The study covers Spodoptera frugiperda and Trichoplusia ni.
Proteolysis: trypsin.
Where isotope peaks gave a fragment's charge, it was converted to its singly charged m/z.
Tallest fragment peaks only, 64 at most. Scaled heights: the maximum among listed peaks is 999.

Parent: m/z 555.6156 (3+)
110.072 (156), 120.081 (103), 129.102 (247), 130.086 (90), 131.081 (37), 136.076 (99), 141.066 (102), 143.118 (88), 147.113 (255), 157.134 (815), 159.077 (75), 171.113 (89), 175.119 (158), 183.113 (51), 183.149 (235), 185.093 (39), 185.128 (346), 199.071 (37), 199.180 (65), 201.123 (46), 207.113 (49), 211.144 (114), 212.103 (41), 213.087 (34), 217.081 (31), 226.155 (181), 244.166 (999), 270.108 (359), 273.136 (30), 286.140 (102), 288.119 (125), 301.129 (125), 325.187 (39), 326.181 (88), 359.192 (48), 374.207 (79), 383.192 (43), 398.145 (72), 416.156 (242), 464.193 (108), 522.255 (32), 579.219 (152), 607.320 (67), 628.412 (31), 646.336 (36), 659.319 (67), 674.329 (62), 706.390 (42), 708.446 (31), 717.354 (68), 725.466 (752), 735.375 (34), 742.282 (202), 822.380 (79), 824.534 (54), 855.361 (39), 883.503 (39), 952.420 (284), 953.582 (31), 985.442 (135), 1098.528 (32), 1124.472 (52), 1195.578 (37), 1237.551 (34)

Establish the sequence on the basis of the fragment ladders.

From precursor m/z 555.6156 and charge 3+, the neutral mass comes to 1663.825 Da.

The y-ion series, read from the C-terminus, with a start of 19.018 (water plus a proton):
y1 147.113: +128.095 = K
y2 244.166: +97.053 = P
y3 359.192: +115.026 = D
y4 522.255: +163.063 = Y
y5 659.319: +137.064 = H
y6 822.380: +163.061 = Y
y7 985.442: +163.062 = Y
y8 1098.528: +113.086 = L/I
y9 1195.578: +97.050 = P
Step from the final y ion to the whole peptide (MH+): 469.25 = a gap (residues unknown)

Partial sequence: [gap 469.25]PLYYHYDPK. I and L are not distinguished.

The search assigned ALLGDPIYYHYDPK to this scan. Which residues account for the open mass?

Gap 469.25 -> ALLGD (469.254)
The peptide's calculated mass is 1663.825 Da.

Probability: 0.99
Peak assignments: 110.07 is H immonium, 129.10 is y1-H2O, 130.09 is y1-NH3, 136.08 is Y immonium, 147.11 is y1, 157.13 is a2, 185.13 is b2, 226.16 is y2-H2O, 244.17 is y2, 270.11 is int(GDP), 286.14 is int(LGD), 359.19 is y3, 374.21 is int(PIY), 383.19 is int(LGDP), 416.16 is int(HYD), 464.19 is int(YYH), 522.26 is y4, 579.22 is int(YHYD), 659.32 is y5, 674.33 is int(PIYYH), 822.38 is y6, 985.44 is y7, 1098.53 is y8, 1195.58 is y9